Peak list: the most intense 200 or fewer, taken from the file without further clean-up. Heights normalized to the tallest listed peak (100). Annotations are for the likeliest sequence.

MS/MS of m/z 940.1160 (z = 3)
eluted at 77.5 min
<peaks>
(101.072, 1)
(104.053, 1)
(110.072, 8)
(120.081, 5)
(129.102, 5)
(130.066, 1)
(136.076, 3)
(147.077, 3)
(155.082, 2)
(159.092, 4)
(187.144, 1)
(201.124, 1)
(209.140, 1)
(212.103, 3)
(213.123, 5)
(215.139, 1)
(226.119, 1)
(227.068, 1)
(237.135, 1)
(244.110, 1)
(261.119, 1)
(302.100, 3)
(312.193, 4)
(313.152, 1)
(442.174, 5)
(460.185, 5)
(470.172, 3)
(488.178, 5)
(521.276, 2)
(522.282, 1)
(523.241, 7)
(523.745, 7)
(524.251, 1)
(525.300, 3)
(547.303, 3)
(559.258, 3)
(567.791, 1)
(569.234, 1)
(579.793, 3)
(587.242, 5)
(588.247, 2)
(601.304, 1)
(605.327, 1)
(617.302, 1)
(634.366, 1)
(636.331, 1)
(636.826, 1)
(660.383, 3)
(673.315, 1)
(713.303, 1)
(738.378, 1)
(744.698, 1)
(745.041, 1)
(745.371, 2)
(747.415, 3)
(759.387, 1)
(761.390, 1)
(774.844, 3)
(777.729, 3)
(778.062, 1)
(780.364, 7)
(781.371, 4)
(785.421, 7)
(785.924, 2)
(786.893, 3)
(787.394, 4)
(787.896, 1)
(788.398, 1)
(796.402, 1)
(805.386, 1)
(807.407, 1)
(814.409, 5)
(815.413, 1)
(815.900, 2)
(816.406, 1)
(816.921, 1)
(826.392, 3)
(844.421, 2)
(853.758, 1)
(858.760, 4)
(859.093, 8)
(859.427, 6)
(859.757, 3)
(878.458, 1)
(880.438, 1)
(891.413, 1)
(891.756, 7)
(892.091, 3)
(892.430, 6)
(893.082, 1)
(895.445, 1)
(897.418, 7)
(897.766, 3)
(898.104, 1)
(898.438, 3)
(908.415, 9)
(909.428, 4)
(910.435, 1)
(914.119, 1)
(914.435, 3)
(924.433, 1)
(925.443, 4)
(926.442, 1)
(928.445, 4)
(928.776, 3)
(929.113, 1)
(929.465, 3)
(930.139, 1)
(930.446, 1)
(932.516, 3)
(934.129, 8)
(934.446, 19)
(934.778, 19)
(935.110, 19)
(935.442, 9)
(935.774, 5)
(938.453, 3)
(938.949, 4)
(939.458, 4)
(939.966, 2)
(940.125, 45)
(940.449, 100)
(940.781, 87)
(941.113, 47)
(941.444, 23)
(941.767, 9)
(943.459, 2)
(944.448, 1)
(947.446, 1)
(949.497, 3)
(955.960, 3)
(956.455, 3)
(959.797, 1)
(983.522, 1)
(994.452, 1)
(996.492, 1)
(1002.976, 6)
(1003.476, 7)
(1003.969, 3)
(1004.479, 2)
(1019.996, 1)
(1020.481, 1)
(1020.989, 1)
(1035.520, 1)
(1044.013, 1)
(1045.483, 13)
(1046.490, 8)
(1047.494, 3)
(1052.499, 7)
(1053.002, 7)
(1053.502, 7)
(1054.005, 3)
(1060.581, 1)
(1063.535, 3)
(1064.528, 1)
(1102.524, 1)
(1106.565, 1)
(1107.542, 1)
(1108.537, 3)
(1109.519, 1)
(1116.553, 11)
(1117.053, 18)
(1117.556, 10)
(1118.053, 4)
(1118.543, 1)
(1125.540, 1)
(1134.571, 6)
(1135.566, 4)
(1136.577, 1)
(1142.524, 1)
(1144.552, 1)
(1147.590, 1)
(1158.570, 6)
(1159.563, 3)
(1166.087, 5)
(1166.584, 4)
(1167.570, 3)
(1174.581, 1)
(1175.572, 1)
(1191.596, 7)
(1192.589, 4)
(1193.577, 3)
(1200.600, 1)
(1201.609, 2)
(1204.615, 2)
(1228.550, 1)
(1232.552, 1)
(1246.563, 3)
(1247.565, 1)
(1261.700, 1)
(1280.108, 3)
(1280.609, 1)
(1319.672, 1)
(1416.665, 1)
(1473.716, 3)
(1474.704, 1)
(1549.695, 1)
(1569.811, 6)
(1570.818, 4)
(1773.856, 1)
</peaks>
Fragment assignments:
- y1, 147.077
- y2, 261.119
- y5, 617.302
- y6, 780.364
- y7, 908.415
- y8, 1045.483
- y8++, 523.241
- y9, 1158.570
- y9++, 579.793
- y10++, 636.331
- y12, 1473.716
- y13++, 786.893
- y14++, 844.421
- y16++, 938.453
- y17++, 1002.976
- y18++, 1052.499
- y19++, 1116.553
- y20++, 1166.087
- y22+++, 858.760
- b3, 302.100
- b4, 488.178
- b5, 587.242
- b7, 814.409
- b8, 943.459
- b11, 1246.563
- b12++, 673.315
- b16, 1773.856
- b17++, 955.960
- b18++, 1019.996
- y7-NH3, 891.413
- y17-NH3++, 994.452
- y19-H2O++, 1107.542
- b2-H2O, 227.068
- b4-H2O, 470.172
- b5-H2O, 569.234
- b7-H2O, 796.402
- b8-H2O, 925.443
- b11-H2O, 1228.550
- b17-NH3++, 947.446
- a4, 460.185
- p-H2O+++, 934.129
- p-NH3+++, 934.446
- internal GW, 244.110
- immonium Q, 101.072
- immonium H, 110.072
- immonium Y, 136.076
- immonium W, 159.092
- y8++ M+1, 523.745
- y8++ M+2, 524.251
- b5 M+1, 588.247
- y6 M+1, 781.371
- y13++ M+1, 787.394
- y13++ M+2, 787.896
- y13++ M+3, 788.398
- b7 M+1, 815.413
- y22+++ M+1, 859.093
- y22+++ M+2, 859.427
- y22+++ M+3, 859.757
- b8-H2O M+1, 926.442
- p-NH3+++ M+1, 934.778
- p-NH3+++ M+2, 935.110
- p-NH3+++ M+3, 935.442
- y16++ M+1, 938.949
- y16++ M+2, 939.458
- y16++ M+3, 939.966
- b17++ M+1, 956.455
- y17++ M+1, 1003.476
- y17++ M+2, 1003.969
- y17++ M+3, 1004.479
- y8 M+1, 1046.490
- y8 M+2, 1047.494
- y18++ M+1, 1053.002
- y18++ M+2, 1053.502
- y18++ M+3, 1054.005
- y19++ M+1, 1117.053
- y19++ M+2, 1117.556
- y19++ M+3, 1118.053
- y20++ M+1, 1166.584
- b11 M+1, 1247.565
Interpretation: EDGWVKVESTDVSDLLHQYREANQ (prob. 0.99)
Molecular formula: C121H184N34O44
Protein: Proteasome subunit beta type-8 (PSMB8, P28062)
Position in protein: 253-276
Precursor neutral mass: 2817.326 Da

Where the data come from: Organism of origin: Homo sapiens. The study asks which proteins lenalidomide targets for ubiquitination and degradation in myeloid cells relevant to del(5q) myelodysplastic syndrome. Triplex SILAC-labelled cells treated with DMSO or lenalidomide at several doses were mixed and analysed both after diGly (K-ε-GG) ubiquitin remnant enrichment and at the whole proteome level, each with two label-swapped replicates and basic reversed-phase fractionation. Conditions of this sample: extract: whole proteome; method: triplex SILAC (light/medium/heavy), basic reversed-phase fractionation, Q Exactive; silac mix: light DMSO, medium lenalidomide 1 uM, heavy lenalidomide 10 uM; fraction: 07. The fragments were produced by HCD.